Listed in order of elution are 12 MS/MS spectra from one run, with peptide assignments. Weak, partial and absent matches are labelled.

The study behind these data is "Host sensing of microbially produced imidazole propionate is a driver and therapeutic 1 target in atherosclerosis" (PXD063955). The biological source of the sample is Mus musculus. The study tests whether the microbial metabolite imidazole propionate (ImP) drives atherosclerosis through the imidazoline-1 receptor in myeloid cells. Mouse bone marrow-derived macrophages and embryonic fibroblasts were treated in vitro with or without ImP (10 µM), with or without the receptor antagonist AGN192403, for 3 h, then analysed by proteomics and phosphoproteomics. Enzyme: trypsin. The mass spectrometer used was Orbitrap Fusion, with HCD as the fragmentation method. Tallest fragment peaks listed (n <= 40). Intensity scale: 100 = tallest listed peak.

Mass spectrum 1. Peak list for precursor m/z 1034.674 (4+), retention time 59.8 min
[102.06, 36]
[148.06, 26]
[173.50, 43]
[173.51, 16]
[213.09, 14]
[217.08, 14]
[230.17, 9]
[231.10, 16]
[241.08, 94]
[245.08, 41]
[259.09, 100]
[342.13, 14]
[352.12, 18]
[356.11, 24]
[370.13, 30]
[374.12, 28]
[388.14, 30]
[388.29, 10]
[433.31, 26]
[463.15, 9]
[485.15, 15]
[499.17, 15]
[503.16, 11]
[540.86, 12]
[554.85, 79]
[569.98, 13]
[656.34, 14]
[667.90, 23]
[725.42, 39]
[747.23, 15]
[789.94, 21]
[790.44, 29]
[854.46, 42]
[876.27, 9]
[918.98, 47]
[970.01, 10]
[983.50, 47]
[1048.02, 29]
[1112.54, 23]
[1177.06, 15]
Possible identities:
#1 [+304.2071]-KK[+304.2071]NEPEDEEEEEEEEEEEDDEEEEEDEE, probability 0.90
Calculated mass: 4134.6701 Da
Neutral mass: 4134.667 Da
What each peak is:
m/z 148.06: y1
m/z 433.31: b1
m/z 554.85: b4²⁺
m/z 667.90: b6²⁺
m/z 725.42: b7²⁺
m/z 789.94: b8²⁺
m/z 854.46: b9²⁺
m/z 569.98: b9³⁺
m/z 918.98: b10²⁺
m/z 983.50: b11²⁺
m/z 1048.02: b12²⁺
m/z 1112.54: b13²⁺
m/z 1177.06: b14²⁺
m/z 259.09: y2-H2O
m/z 374.12: y3-H2O
m/z 503.16: y4-H2O
m/z 217.08: internal-ED-CO
m/z 245.08: internal-ED
m/z 342.13: internal-PED
m/z 370.13: internal-EEE-H2O
m/z 388.14: internal-EEE
m/z 102.06: immonium E
m/z 790.44: b8²⁺+i

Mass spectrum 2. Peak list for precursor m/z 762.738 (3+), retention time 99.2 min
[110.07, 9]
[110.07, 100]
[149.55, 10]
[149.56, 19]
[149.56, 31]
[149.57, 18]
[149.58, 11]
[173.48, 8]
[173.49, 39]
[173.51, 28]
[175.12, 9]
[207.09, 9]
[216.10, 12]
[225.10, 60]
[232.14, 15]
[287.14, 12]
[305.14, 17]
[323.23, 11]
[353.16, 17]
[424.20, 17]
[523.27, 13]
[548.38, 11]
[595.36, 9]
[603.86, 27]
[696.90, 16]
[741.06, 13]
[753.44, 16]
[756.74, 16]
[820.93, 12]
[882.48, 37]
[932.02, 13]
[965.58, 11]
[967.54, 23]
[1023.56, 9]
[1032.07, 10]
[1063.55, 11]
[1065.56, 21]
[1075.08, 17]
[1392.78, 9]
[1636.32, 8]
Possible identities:
#1 HSQAVEELADQLEQTK[+304.2071]R, probability 0.99
Calculated mass: 2285.1936 Da
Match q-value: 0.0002
Neutral mass: 2285.192 Da
What each peak is:
m/z 175.12: y1
m/z 965.58: y5
m/z 603.86: y7²⁺
m/z 1392.78: y9
m/z 696.90: y9²⁺
m/z 753.44: y10²⁺
m/z 882.48: y12²⁺
m/z 932.02: y13²⁺
m/z 967.54: y14²⁺
m/z 1075.08: y16²⁺
m/z 225.10: b2
m/z 353.16: b3
m/z 424.20: b4
m/z 523.27: b5
m/z 207.09: b2-H2O
m/z 756.74: parent-H2O³⁺
m/z 216.10: internal-SQ
m/z 287.14: internal-SQA
m/z 110.07: immonium H

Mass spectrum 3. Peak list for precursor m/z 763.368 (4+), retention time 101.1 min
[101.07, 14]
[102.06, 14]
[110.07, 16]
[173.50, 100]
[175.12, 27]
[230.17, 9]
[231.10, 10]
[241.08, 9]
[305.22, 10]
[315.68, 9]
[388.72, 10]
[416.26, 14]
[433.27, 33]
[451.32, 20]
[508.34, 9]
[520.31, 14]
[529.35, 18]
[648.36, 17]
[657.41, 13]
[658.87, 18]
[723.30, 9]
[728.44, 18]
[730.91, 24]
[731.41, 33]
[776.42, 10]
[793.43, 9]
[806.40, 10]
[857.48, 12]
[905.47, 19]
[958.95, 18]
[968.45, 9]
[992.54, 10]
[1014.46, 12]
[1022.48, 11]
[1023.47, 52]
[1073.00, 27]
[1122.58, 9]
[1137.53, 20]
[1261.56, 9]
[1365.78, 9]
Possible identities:
#1 [+304.2071]-QSQQEVEEEEREEEEEAQIIQR isolated at M+1, probability 0.99
Calculated mass: 3048.4444 Da
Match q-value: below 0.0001
Neutral mass: 3049.443 Da (M+1 peak)
What each peak is:
m/z 175.12: y1
m/z 416.26: y3
m/z 529.35: y4
m/z 657.41: y5
m/z 728.44: y6
m/z 857.48: y7
m/z 958.95: y15²⁺
m/z 1023.47: y16²⁺
m/z 1073.00: y17²⁺
m/z 1137.53: y18²⁺
m/z 433.27: b1
m/z 520.31: b2
m/z 648.36: b3
m/z 776.42: b4
m/z 905.47: b5
m/z 1014.46: y16-H2O²⁺
m/z 101.07: immonium Q
m/z 102.06: immonium E
m/z 305.22: whole tag

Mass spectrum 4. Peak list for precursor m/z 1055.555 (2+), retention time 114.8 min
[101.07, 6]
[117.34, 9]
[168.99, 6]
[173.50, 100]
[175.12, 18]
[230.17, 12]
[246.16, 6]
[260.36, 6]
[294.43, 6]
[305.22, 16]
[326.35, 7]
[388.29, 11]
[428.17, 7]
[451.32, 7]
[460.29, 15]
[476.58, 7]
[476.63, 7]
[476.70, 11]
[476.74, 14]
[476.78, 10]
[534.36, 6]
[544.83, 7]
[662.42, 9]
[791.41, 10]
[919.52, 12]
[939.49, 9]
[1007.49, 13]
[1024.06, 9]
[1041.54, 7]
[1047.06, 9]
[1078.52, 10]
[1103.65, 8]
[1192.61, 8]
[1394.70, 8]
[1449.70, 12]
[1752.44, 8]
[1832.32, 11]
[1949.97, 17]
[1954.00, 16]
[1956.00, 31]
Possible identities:
#1 K[+304.2071]TQEQLASEMAELTAR, probability 0.65
#2 [+304.2071]-KTQEQLASEMAELTAR, probability 0.30
Neutral mass: 2109.095 Da
What each peak is, taking the likeliest candidate:
m/z 175.12: y1
m/z 246.16: y2
m/z 460.29: y4
m/z 791.41: y7
m/z 1007.49: y9
m/z 1078.52: y10
m/z 534.36: b2
m/z 662.42: b3
m/z 919.52: b5
m/z 1047.06: parent-NH3²⁺
m/z 101.07: immonium Q
m/z 305.22: whole tag

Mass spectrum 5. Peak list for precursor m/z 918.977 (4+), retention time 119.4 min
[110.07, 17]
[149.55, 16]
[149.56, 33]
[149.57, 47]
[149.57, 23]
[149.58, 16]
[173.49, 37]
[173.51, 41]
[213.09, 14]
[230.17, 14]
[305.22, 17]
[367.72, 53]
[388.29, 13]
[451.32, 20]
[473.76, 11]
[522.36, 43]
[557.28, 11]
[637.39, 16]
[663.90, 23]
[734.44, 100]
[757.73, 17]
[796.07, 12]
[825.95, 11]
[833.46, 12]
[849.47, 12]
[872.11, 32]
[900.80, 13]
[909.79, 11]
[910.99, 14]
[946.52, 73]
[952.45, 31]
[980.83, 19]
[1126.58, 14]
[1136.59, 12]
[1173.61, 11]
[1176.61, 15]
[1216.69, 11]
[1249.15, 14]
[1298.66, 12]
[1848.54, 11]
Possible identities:
#1 IDDPTDSK[+304.2071]PEDWDK[+304.2071]PEHIPDPDAK[+304.2071], probability 0.90
Calculated mass: 3671.8777 Da
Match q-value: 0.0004
Neutral mass: 3671.879 Da
What each peak is:
m/z 451.32: y1
m/z 522.36: y2
m/z 637.39: y3
m/z 734.44: y4
m/z 367.72: y4²⁺
m/z 849.47: y5
m/z 946.52: y6
m/z 473.76: y6²⁺
m/z 1249.15: y16²⁺
m/z 1176.61: b8
m/z 872.11: b17³⁺
m/z 1298.66: b17-H2O²⁺
m/z 213.09: internal-DP
m/z 110.07: immonium H
m/z 305.22: whole tag

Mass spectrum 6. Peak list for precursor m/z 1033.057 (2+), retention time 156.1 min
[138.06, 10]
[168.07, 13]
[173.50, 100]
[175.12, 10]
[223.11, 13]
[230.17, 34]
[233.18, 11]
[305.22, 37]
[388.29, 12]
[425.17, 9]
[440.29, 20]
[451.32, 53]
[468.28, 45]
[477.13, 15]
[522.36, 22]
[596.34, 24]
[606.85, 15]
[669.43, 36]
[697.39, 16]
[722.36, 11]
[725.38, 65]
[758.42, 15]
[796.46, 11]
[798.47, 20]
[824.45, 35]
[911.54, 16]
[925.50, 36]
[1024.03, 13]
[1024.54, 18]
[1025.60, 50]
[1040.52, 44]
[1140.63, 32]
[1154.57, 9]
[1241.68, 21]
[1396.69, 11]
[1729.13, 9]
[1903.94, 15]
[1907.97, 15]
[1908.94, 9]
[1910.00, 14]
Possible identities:
#1 [+304.2071]-YQEVTN[+0.9840]NLEFAK[+304.2071], probability 0.99
Calculated mass: 2064.1025 Da
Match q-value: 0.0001
Neutral mass: 2064.099 Da
What each peak is:
m/z 451.32: y1
m/z 522.36: y2
m/z 669.43: y3
m/z 798.47: y4
m/z 1025.60: y6
m/z 1140.63: y7
m/z 1241.68: y8
m/z 468.28: b1
m/z 596.34: b2
m/z 725.38: b3
m/z 824.45: b4
m/z 925.50: b5
m/z 1040.52: b6
m/z 1154.57: b7
m/z 1396.69: b9
m/z 440.29: a1
m/z 697.39: a3
m/z 796.46: a4
m/z 1024.54: parent-NH3²⁺
m/z 305.22: whole tag

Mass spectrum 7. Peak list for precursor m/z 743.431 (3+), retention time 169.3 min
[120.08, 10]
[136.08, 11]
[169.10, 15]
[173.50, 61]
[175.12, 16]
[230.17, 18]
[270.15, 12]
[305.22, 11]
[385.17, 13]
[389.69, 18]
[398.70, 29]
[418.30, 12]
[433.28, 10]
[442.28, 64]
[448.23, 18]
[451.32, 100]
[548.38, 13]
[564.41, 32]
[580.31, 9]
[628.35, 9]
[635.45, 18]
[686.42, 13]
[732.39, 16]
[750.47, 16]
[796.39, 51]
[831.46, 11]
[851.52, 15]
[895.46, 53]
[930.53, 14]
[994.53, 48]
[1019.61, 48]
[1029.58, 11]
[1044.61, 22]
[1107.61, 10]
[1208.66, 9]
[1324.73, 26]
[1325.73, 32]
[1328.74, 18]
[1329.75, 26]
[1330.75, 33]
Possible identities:
#1 [+304.2071]-QM[+15.9949]TDVVLTPATDALK[+304.2071] isolated at M+1, probability 0.90
Calculated mass: 2226.2427 Da
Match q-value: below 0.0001
Neutral mass: 2227.271 Da (M+1 peak)
What each peak is:
m/z 451.32: y1
m/z 564.41: y2
m/z 635.45: y3
m/z 750.47: y4
m/z 851.52: y5
m/z 1019.61: y7
m/z 433.28: b1
m/z 580.31: b2
m/z 796.39: b4
m/z 895.46: b5
m/z 994.53: b6
m/z 1107.61: b7
m/z 1208.66: b8
m/z 732.39: b4-CH4SO
m/z 831.46: b5-CH4SO
m/z 930.53: b6-CH4SO
m/z 169.10: internal-PA
m/z 270.15: internal-TPA
m/z 385.17: internal-PATD
m/z 305.22: whole tag

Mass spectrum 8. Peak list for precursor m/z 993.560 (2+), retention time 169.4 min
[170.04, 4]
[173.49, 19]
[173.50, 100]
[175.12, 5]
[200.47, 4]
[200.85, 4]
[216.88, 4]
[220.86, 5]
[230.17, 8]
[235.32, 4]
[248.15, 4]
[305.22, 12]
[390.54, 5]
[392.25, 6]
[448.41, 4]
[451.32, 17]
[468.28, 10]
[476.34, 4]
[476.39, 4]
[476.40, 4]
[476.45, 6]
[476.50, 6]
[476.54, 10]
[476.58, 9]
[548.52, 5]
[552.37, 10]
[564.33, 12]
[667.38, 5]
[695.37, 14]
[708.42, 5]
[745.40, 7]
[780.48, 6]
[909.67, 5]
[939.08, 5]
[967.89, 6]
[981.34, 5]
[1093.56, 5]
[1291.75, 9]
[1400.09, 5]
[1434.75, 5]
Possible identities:
#1 [+304.2071]-SATMPSDVLEVTK[+304.2071], probability 0.99
Calculated mass: 1985.1000 Da
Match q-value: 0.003
Neutral mass: 1985.105 Da
What each peak is:
m/z 451.32: y1
m/z 552.37: y2
m/z 780.48: y4
m/z 1291.75: y9
m/z 392.25: b1
m/z 564.33: b3
m/z 695.37: b4
m/z 1093.56: b8
m/z 1434.75: b11
m/z 667.38: a4
m/z 305.22: whole tag

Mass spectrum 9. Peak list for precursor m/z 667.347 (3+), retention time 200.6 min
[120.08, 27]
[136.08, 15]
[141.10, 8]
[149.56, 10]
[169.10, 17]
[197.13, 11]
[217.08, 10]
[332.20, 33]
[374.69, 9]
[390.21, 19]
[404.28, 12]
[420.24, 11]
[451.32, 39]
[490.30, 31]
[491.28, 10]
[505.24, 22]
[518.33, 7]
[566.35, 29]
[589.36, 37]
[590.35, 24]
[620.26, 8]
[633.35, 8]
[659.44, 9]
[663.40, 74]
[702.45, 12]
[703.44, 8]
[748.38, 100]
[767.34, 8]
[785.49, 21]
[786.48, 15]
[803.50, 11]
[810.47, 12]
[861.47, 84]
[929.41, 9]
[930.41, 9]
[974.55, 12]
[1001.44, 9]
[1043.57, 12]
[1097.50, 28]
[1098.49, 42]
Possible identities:
#1 [+304.2071]-NAVITVPAYFN[+0.9840]DSQR, probability 0.90
Calculated mass: 1999.0335 Da
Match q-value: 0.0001
Neutral mass: 1999.019 Da
What each peak is:
m/z 390.21: y3
m/z 505.24: y4
m/z 620.26: y5
m/z 767.34: y6
m/z 930.41: y7
m/z 1001.44: y8
m/z 1098.49: y9
m/z 490.30: b2
m/z 589.36: b3
m/z 702.45: b4
m/z 803.50: b5
m/z 785.49: b5-H2O
m/z 786.48: b5-NH3
m/z 120.08: immonium F
m/z 136.08: immonium Y

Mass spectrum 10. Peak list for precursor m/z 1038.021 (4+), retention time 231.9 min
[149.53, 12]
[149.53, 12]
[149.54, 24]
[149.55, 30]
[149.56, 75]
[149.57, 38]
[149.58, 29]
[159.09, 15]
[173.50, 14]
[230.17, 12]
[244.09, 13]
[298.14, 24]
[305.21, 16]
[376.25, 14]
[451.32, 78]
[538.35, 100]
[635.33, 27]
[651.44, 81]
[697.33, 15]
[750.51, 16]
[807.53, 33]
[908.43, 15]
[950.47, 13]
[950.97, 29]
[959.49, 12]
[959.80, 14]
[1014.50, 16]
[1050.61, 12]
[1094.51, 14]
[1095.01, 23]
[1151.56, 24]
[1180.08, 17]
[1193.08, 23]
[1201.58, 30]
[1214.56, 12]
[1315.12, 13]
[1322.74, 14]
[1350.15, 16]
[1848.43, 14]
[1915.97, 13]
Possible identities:
#1 [+304.2071]-SAGDGTDWEK[+304.2071]EDQC[+57.0215]LTPEAWNVDQGVISK[+304.2071] isolated at M+1, probability 0.55
#2 [+304.2071]-SAGDGTDWEK[+304.2071]EDQC[+57.0215]LTPEAWN[+0.9840]VDQGVISK[+304.2071], probability 0.30
Neutral mass: 4148.055 Da (M+1 peak)
What each peak is, taking the likeliest candidate:
m/z 451.32: y1
m/z 538.35: y2
m/z 651.44: y3
m/z 750.51: y4
m/z 807.53: y5
m/z 1050.61: y7
m/z 635.33: b4
m/z 908.43: b7
m/z 1094.51: b8
m/z 950.47: b12²⁺
m/z 1014.50: b13²⁺
m/z 1201.58: b16²⁺
m/z 1350.15: b19²⁺
m/z 1193.08: b16-NH3²⁺
m/z 244.09: internal-DQ
m/z 298.14: internal-PEA
m/z 697.33: internal-PEAWNV
m/z 159.09: immonium W
m/z 305.21: whole tag
m/z 950.97: b12²⁺+i

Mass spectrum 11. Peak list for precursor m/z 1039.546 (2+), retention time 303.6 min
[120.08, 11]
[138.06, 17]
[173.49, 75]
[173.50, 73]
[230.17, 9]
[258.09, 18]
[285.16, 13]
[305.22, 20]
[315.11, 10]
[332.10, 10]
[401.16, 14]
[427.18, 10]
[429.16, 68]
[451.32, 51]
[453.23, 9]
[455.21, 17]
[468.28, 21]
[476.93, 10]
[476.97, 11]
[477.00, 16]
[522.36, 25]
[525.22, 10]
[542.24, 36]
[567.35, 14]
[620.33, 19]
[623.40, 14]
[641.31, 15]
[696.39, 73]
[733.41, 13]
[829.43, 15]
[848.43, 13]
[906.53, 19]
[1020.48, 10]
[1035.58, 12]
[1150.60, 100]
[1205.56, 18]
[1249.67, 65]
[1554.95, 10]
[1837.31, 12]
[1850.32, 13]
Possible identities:
#1 [+304.2071]-YVEPIEDVPC[+57.0215]GNIVGL, probability 0.90
Calculated mass: 2077.0726 Da
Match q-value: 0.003
Neutral mass: 2077.077 Da
What each peak is:
m/z 829.43: y8
m/z 468.28: b1
m/z 567.35: b2
m/z 696.39: b3
m/z 906.53: b5
m/z 1150.60: b7
m/z 1249.67: b8
m/z 285.16: internal-GNI
m/z 315.11: internal-PC[+57.0215]G
m/z 332.10: internal-C[+57.0215]GN
m/z 429.16: internal-PC[+57.0215]GN
m/z 455.21: internal-PIED
m/z 542.24: internal-PC[+57.0215]GNI
m/z 641.31: internal-PC[+57.0215]GNIV
m/z 305.22: whole tag

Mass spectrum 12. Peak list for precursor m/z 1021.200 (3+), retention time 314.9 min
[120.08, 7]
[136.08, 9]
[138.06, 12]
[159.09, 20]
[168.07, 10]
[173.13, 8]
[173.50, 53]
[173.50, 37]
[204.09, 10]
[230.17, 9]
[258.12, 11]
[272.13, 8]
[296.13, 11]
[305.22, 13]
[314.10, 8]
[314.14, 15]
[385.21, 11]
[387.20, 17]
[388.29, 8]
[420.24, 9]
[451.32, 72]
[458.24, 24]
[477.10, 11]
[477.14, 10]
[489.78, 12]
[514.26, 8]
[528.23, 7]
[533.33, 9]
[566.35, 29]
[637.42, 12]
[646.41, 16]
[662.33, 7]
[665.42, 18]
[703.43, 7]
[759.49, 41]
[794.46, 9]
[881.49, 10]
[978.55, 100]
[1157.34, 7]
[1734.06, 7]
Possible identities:
#1 SIWAFGPDATGPNILVDDTLPSEVDK[+304.2071], probability 0.90
Calculated mass: 3060.5616 Da
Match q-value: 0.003
Neutral mass: 3060.578 Da
What each peak is:
m/z 451.32: y1
m/z 566.35: y2
m/z 665.42: y3
m/z 794.46: y4
m/z 881.49: y5
m/z 978.55: y6
m/z 489.78: y6²⁺
m/z 387.20: b3
m/z 458.24: b4
m/z 662.33: b6
m/z 173.13: a2
m/z 258.12: internal-WA
m/z 296.13: internal-PSE-H2O
m/z 314.14: internal-PSE
m/z 528.23: internal-PSEVD
m/z 120.08: immonium F
m/z 159.09: immonium W
m/z 305.22: whole tag